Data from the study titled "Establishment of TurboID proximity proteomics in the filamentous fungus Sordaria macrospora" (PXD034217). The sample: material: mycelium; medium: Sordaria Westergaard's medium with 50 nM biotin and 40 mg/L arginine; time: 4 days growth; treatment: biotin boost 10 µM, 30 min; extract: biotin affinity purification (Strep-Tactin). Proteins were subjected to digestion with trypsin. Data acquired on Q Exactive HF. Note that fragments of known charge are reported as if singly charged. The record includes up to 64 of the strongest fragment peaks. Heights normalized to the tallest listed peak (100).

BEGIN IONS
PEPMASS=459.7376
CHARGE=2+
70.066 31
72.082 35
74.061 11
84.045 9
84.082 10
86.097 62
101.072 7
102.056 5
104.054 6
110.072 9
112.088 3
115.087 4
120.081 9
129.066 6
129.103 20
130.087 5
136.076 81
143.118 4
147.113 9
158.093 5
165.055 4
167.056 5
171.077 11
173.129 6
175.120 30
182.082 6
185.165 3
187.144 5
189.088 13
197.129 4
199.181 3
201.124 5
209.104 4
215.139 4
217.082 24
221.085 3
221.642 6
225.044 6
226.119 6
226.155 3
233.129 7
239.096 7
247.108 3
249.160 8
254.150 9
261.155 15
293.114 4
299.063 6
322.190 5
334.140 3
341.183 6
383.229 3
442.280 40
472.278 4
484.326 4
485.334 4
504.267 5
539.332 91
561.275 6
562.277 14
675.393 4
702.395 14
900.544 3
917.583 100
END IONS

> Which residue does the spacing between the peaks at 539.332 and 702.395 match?
Gap 163.063: tyrosine (Y), residue mass 163.063.

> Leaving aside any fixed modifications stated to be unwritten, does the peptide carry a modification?
No, none to report.

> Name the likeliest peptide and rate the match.
  TDYPPLGR: high

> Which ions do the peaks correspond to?
70.066 (imm P), 74.061 (a1), 86.097 (imm L/I), 112.088 (imm R-NH3), 136.076 (imm Y), 158.093 (y1-NH3), 175.120 (y1), 189.088 (a2), 217.082 (b2), 221.642 (y4²⁺), 442.280 (y4), 539.332 (y5), 702.395 (y6)

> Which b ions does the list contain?
b2.